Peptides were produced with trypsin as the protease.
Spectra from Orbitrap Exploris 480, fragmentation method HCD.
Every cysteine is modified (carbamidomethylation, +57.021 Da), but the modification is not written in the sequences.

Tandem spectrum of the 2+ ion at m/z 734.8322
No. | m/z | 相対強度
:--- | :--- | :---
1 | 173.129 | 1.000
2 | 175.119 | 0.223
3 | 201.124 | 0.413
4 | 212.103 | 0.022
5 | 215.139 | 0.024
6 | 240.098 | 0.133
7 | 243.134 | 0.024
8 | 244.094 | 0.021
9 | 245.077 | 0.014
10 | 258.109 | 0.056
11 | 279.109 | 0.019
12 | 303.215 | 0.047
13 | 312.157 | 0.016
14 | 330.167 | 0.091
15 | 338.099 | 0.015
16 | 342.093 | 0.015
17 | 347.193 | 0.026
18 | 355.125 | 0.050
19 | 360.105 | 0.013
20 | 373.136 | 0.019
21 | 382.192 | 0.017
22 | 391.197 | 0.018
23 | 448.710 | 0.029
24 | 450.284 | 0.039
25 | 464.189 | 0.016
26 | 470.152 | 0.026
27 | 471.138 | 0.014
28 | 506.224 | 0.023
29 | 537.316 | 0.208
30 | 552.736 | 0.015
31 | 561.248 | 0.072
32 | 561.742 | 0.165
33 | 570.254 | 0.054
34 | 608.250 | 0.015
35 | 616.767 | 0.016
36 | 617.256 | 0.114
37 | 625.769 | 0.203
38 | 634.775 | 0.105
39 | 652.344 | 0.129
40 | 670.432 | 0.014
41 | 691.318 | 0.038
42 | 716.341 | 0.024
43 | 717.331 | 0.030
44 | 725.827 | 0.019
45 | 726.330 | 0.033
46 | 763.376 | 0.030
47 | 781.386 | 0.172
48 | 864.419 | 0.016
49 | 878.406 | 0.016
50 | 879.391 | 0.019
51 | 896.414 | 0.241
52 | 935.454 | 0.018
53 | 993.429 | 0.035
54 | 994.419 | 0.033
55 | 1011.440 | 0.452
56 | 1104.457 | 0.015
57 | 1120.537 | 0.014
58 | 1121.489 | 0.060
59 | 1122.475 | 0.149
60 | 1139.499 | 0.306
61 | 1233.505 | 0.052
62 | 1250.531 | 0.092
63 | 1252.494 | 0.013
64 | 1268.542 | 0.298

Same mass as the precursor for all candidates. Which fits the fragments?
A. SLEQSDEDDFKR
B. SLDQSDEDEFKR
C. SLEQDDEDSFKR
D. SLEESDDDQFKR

C. Counting the matched b and y ions gives 12 for A, 7 for B, 18 for C and 10 for D.

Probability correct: 0.99
Peak identities: 173.129 (a2), 175.119 (y1), 201.124 (b2), 215.139 (LE-CO internal), 240.098 (EQ-H2O internal), 243.134 (LE internal), 244.094 (QD internal), 245.077 (DE internal), 258.109 (EQ internal), 303.215 (y2), 312.157 (b3-H2O), 330.167 (b3), 342.093 (DDE-H2O internal), 355.125 (EQD-H2O internal), 360.105 (DDE internal), 373.136 (EQD internal), 382.192 (y6-H2O++), 391.197 (y6++), 448.710 (y7++), 450.284 (y3), 506.224 (y8++), 537.316 (y4), 561.248 (y9-H2O++), 561.742 (y9-NH3++), 570.254 (y9++), 625.769 (y10-H2O++), 634.775 (y10++), 652.344 (y5), 691.318 (y11++), 725.827 (prec-H2O++), 763.376 (y6-H2O), 781.386 (y6), 878.406 (y7-H2O), 879.391 (y7-NH3), 896.414 (y7), 993.429 (y8-H2O), 994.419 (y8-NH3), 1011.440 (y8), 1121.489 (y9-H2O), 1122.475 (y9-NH3), 1139.499 (y9), 1250.531 (y10-H2O), 1268.542 (y10)